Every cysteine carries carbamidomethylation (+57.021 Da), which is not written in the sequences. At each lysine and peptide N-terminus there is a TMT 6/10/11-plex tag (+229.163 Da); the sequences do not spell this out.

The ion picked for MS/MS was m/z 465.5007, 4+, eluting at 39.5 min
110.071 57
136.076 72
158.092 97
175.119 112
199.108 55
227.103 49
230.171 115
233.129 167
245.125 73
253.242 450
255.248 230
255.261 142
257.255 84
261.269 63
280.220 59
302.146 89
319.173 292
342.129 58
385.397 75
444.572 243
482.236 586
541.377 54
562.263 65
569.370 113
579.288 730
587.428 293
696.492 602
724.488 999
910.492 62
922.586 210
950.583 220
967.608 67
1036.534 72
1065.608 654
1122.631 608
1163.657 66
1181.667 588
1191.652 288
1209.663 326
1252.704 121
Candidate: KHPEDGSAPYGSR - 99%
Modified residues: only the fixed ones | Elemental formula: C75[13C]8H129N21[15N]2O25 | Precursor mass error: -0.1 ppm | Share of listed intensity explained: 78% | Backbone bonds with an ion: 10 of 12 | Measured neutral mass: 1857.974 Da | Order not shown by the fragments: P3-E4, G11-S12
Fragment assignments: {"y1+": 175.119, "y3+": 319.173, "y4+": 482.236, "y5+": 579.288, "b1+": 587.428, "b2+": 724.488, "b4+": 950.583, "b5+": 1065.608, "b6+": 1122.631, "b7+": 1209.663, "y1-NH3+": 158.092, "y2-NH3+": 245.125, "y3-NH3+": 302.146, "y5-NH3+": 562.263, "b7-H2O+": 1191.652, "a2+": 696.492, "a4+": 922.586, "a7+": 1181.667, "int PE-CO": 199.108, "int PE": 227.103, "int PED": 342.129, "H immonium": 110.071, "Y immonium": 136.076, "intact tag": 230.171}

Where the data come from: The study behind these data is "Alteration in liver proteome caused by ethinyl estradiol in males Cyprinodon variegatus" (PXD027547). Sample source (organism): Cyprinodon variegatus. Experimental condition: run type: fraction series; material: liver; sex: male; TMT mix: 5 ethinyl estradiol 100 ng/L pools and 5 solvent control (DMSO) pools; time: 7 days exposure. Digestion enzyme: trypsin. Acquisition instrument: LTQ Orbitrap Elite.